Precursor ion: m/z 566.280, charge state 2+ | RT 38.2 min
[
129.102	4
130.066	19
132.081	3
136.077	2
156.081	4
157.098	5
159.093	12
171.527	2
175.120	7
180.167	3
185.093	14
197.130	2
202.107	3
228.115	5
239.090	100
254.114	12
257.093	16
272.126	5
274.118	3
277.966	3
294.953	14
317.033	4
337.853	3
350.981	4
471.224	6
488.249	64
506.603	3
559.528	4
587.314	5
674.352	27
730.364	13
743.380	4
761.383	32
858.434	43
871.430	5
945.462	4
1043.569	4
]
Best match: WSPSSVPSER
P(correct): 90%
Mods: none
Intensity explained: 53%
Bonds covered: 7 of 9
Protein: Coiled-coil domain-containing protein 185 (CCDC185, Q8N715)
Species: Homo sapiens
Order not fixed by the main ion series: P7-E9
Identified fragments:
int. SP-CO	157.098
imm W	159.093
y1	175.120
int. SP	185.093
int. VP	197.130
int. SPS-H2O	254.114
int. SPS	272.126
b2	274.118
y4-NH3	471.224
y4	488.249
y5	587.314
y6	674.352
y7-H2O	743.380
y7	761.383
y8	858.434
y9	945.462

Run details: The origin of the sample is Homo sapiens. The digesting enzyme was trypsin. Fragmented using HCD.